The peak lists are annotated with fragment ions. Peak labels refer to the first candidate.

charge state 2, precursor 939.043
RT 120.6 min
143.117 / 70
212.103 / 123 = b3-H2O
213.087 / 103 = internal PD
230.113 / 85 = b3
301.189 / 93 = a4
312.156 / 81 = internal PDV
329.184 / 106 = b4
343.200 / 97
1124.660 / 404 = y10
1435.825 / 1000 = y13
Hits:
1) ASAVLPDVPVLEALEVVR: 30%
2) ASAVLPDVPVLDALEIVR: 30%
3) another sequence or form: 40%
Precursor neutral mass: 1876.071 Da

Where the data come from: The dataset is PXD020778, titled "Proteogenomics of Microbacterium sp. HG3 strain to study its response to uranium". The sample was taken from Microbacterium sp. The study examines the proteome of Microbacterium sp. HG3 exposed to 10 µM uranyl nitrate compared with unexposed control cultures. Samples were taken 30 min, 4 h and 24 h after exposure, and spectra were searched against a protein database derived from the strain's complete genome. Sample details: strain: HG3. The peptides come from proteins digested with trypsin. The mass spectrometer was Q Exactive HF.